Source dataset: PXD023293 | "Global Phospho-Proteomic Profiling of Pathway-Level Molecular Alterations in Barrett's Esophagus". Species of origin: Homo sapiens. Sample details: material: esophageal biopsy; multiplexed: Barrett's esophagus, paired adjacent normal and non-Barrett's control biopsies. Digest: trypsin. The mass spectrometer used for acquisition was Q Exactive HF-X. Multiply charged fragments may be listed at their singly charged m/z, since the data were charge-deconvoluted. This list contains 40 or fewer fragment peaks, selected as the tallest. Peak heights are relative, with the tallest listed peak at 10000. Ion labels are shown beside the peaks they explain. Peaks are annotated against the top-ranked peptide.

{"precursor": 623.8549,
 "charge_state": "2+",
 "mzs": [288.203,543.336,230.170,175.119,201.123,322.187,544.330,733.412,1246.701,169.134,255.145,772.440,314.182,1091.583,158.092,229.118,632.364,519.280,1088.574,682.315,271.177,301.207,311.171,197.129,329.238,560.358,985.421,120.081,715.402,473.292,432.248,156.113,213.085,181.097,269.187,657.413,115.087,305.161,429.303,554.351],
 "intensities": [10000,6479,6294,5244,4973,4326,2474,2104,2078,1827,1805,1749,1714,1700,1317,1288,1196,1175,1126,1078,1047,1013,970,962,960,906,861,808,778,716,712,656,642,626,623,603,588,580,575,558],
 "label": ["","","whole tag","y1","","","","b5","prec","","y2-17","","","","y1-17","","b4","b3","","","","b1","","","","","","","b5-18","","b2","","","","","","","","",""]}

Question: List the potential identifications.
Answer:
1) [TMT6plex]-AMSLTIEPR, probability 0.99

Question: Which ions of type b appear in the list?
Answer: b1, b2, b3, b4 and b5.

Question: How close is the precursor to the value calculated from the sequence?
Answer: From the calculated m/z, 623.8550, an error of -0.1 ppm follows.

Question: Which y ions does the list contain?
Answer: y1.